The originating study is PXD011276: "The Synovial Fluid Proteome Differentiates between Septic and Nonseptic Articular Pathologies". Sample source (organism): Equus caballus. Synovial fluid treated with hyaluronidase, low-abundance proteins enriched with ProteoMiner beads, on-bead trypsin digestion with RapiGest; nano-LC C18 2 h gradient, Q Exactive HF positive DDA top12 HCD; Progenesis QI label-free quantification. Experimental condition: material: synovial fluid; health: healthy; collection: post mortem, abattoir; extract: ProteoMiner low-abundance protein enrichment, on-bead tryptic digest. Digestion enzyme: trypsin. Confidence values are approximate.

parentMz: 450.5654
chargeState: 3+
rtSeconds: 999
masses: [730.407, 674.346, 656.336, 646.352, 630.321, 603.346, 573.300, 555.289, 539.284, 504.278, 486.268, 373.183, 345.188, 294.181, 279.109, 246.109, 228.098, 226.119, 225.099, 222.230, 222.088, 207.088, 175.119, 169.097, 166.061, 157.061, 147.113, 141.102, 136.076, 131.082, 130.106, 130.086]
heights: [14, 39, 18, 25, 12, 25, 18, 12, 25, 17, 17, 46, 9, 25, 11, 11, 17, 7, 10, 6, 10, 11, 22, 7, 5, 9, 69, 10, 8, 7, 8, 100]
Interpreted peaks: 147.113 is y1; 294.181 is y2; 539.284 is y5; 373.183 is b3; 486.268 is b4; 573.300 is b5; 674.346 is b6; 130.086 is y1-NH3; 555.289 is b5-H2O; 656.336 is b6-H2O; 345.188 is a3; 646.352 is a6; 207.088 is internal HS-H2O; 225.099 is internal HS; 228.098 is internal SSA-H2O; 246.109 is internal SSA
Peptide: RSEISTHSSAFK (confidence 99%)
Error: +0.6 ppm | Order not fixed by the main ion series: R1-E3, S8-A10